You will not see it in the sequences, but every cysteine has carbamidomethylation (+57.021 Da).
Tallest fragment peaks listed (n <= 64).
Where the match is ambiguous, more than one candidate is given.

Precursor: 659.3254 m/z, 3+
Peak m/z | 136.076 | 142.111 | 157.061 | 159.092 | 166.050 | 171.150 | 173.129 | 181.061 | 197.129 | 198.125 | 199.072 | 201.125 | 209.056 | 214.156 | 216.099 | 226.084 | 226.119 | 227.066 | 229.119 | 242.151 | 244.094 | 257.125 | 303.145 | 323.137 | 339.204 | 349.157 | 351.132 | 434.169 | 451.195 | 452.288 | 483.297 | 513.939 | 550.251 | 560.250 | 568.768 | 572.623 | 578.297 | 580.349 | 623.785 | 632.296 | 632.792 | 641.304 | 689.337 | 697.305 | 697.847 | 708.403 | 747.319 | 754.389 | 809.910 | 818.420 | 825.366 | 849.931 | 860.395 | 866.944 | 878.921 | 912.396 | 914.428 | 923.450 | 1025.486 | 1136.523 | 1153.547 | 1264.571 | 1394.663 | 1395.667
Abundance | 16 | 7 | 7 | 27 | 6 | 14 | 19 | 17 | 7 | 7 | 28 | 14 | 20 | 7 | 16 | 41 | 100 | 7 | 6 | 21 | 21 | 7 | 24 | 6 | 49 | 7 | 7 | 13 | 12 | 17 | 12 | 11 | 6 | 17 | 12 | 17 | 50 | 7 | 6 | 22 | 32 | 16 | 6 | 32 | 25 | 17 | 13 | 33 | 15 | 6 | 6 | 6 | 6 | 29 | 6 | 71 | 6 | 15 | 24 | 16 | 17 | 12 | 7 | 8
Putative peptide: ENPQLLQQISQHQEHF, 99%
Modified residues: none | Molecular formula: C86H130N26O28 | Calculated monoisotopic mass: 1974.9548 Da | Backbone bonds with an ion: 12 of 15 | Protein match: UV excision repair protein RAD23 homolog B (RAD23B, P54727) | Observed mass: 1974.954 Da | Order taken from the database: E1-N2, Q13-E14, H15-F16
Annotation: y2 = 303.145; y4 = 560.250; y5 = 697.305; y5++ = 349.157; y6 = 825.366; y7 = 912.396; y8 = 1025.486; y9 = 1153.547; y10++ = 641.304; y11 = 1394.663; y11++ = 697.847; y12++ = 754.389; y13++ = 818.420; y14++ = 866.944; y14+++ = 578.297; b2 = 244.094; y9-NH3 = 1136.523; y9-NH3++ = 568.768; y10-NH3 = 1264.571; y10-H2O++ = 632.296; y10-NH3++ = 632.792; y11-NH3++ = 689.337; y13-NH3++ = 809.910; b2-H2O = 226.084; b2-NH3 = 227.066; b3-H2O = 323.137; b4-H2O = 451.195; a2 = 216.099; int. IS-CO = 173.129; int. PQ-CO = 198.125; int. IS = 201.125; int. QL-CO = 214.156; int. PQ = 226.119; int. QL = 242.151; int. QQ = 257.125; int. PQL = 339.204; int. PQLL = 452.288; int. QLLQ = 483.297; int. PQLLQ = 580.349; int. PQLLQQ = 708.403; y11 iso1 = 1395.667

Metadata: Species: Homo sapiens. Experimental condition: material: cultured cells; fraction: HILIC fraction 11. Fragmentation | HCD.